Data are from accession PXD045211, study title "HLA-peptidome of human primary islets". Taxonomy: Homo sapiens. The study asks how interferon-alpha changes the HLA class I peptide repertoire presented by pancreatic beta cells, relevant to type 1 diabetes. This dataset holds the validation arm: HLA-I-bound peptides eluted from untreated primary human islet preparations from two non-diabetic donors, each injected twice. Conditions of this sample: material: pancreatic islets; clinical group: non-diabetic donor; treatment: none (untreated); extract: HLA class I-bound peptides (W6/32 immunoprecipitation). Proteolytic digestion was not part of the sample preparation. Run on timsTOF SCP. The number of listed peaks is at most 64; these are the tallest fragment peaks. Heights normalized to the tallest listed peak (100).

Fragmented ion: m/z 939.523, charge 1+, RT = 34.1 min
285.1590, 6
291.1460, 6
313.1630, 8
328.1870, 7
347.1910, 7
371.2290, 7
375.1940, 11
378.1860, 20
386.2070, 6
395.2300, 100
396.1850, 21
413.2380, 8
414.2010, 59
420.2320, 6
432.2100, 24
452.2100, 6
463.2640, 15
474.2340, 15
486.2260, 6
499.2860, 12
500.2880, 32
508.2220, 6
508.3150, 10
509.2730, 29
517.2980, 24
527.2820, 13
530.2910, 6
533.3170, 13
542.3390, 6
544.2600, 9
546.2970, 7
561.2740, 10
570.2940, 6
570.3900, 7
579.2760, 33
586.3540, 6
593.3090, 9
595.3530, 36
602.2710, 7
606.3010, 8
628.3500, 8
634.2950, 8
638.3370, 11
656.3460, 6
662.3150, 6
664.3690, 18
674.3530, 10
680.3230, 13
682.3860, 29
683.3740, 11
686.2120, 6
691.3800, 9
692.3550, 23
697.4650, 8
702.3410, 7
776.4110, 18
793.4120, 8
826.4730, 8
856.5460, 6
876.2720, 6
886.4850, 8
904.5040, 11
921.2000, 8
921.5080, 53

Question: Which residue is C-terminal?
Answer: It is lysine (K).

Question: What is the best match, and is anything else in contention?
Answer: {"GLSSSIFTK": "99%"}

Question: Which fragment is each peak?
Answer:
* 375.1940 = int LSSS
* 395.2300 = y3
* 414.2010 = b5-H2O
* 432.2100 = b5
* 508.3150 = y4
* 527.2820 = b6-H2O
* 595.3530 = y5
* 664.3690 = y6-H2O
* 674.3530 = b7-H2O
* 682.3860 = y6
* 793.4120 = b8
* 921.5080 = precursor-H2O

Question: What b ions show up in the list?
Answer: b5 and b8.